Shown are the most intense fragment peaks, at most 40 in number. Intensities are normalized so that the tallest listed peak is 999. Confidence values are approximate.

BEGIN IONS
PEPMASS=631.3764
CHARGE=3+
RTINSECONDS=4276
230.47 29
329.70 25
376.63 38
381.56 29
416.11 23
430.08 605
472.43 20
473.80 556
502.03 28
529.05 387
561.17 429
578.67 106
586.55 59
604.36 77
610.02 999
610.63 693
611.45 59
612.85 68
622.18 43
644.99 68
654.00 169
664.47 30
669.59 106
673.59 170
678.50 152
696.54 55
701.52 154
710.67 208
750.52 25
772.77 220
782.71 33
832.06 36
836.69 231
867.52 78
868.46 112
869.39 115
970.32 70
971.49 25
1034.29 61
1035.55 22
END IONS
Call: [TMT6plex]-VK[TMT6plex]GDM[Oxidation]DVSLPK[TMT6plex] - highly likely; or [TMT6plex]-M[Oxidation]K[TMT6plex]GDVDVSLPK[TMT6plex] - less likely
PTMs: a TMT 6/10/11-plex tag on the N-terminus, a TMT 6/10/11-plex tag on K2, oxidation on M5 and a TMT 6/10/11-plex tag on K11
Elemental formula: C75[13C]12H149N16[15N]3O24S
Theoretical neutral mass: 1891.1057 Da
Precursor mass error: +0.9 ppm
Share of listed intensity explained: 45%
Backbone bonds with an ion: 6 of 10
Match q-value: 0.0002
Protein match: Neuroblast differentiation-associated protein AHNAK (AHNAK, Q09666)
Precursor neutral mass: 1891.107 Da
Fragment annotation under the best match: 430.08: b4(2+); 561.17: b6(2+); 586.55: y3; 610.63: b7(2+); 644.99: b8-H2O(2+); 654.00: b8(2+); 669.59: b2-NH3; 673.59: y4; 701.52: b9-H2O(2+); 710.67: b9(2+); 772.77: y5; 782.71: y10(2+)

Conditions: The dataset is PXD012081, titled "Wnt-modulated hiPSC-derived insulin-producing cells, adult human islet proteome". The origin of the sample is Homo sapiens. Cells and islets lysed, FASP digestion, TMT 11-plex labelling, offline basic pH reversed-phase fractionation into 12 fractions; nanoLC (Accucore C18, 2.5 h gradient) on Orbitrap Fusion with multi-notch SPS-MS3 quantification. Sample conditions: run type: fraction series; material: hiPSC-derived pancreatic endocrine cells and adult pancreatic islets (mixed in TMT pool); extract: basic pH reversed-phase peptide fraction. Cleavage enzyme: trypsin. Spectra were recorded on Orbitrap Fusion using CID fragmentation. Expect fragment mass errors of up to 0.5 m/z.